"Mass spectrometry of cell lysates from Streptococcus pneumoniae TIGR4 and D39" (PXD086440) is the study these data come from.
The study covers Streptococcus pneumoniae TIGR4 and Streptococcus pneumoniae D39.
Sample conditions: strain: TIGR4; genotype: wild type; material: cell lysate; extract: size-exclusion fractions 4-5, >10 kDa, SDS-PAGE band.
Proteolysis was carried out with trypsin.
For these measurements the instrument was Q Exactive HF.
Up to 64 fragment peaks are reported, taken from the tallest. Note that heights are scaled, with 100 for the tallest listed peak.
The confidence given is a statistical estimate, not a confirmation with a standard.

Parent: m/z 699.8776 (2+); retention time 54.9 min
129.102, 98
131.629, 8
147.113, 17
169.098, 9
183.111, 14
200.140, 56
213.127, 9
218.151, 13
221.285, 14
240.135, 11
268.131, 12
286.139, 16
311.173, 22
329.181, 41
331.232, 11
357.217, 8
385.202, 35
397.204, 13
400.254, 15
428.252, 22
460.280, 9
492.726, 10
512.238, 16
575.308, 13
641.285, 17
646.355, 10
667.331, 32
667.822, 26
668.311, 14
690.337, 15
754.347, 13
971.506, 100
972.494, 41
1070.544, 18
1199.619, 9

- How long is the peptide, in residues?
  The peptide has 13 residues.

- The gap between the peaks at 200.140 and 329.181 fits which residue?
  Spacing 129.041 -> glutamate (E), residue mass 129.043.

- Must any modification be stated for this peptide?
  No, none to report.

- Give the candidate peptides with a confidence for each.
  AKEVPALDDELAK - almost certain

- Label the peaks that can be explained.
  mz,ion
147.113,y1
218.151,y2
331.232,y3
460.280,y4
575.308,y5
690.337,y6
971.506,y9
1199.619,y11
200.140,b2
329.181,b3
428.252,b4
129.102,y1-H2O
183.111,b2-NH3
311.173,b3-H2O
400.254,a4
169.098,internal PA
357.217,internal KEV
512.238,internal PALDD

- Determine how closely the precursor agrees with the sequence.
  Error +0.3 ppm vs. calculated m/z 699.8774.

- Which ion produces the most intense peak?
  m/z 971.506: y9, the last 9 residues (PALDDELAK), charge 1+.